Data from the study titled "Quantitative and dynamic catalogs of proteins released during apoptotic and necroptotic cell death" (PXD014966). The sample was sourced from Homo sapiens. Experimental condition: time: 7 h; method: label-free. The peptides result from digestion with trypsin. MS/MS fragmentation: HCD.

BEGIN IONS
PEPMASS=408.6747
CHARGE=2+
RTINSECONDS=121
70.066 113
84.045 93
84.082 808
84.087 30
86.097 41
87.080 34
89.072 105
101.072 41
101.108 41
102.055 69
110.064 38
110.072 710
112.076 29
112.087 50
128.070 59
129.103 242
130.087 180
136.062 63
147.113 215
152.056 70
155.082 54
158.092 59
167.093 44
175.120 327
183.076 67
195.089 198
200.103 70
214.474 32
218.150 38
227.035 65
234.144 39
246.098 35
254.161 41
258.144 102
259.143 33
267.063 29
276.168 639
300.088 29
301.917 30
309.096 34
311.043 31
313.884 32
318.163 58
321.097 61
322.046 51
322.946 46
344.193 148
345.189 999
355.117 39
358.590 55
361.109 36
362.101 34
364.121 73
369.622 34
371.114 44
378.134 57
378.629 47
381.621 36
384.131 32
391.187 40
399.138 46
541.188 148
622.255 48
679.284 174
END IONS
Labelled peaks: 110.072 immonium H, 112.087 immonium R-NH3, 158.092 y1-NH3, 167.093 a2, 175.120 y1, 195.089 b2, 259.143 y2-NH3, 276.168 y2, 355.117 b3, 391.187 y3, 541.188 b5, 622.255 y5, 679.284 y6
Best hit: HGC[Carbamidomethyl]ADTR (99%)
Formula: C30H49N13O12S
Monoisotopic mass: 815.3344 Da
Share of listed intensity explained: 34%
Bond coverage: 6 of 6
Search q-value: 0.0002
Protein: VPS35 endosomal protein-sorting factor-like (VPS35L, Q7Z3J2)
Protein positions: 923-929
Taxon: Homo sapiens